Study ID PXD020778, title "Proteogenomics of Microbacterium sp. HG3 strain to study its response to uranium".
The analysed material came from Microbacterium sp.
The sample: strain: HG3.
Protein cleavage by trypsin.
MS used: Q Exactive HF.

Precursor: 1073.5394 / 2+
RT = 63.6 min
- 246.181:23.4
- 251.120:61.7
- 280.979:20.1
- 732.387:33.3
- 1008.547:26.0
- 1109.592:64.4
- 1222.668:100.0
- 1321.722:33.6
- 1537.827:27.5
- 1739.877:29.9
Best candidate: MFKDSSEVLTYIKENDVK (highly likely, 90%)
Matched intensity: 95%
Bonds covered: 8 of 17
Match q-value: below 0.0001
Protein match: Type I glutamate--ammonia ligase (glnA, A0ACD4BAB0)
Protein positions: 1-18
Stretches of unproven order: M1-K3, D4-S5, S6-E7, Y11-I12, K13-D16, V17-K18
Explained peaks: 246.181: y2, 251.120: a2, 732.387: y6, 1008.547: y8, 1109.592: y9, 1222.668: y10, 1321.722: y11, 1537.827: y13, 1739.877: y15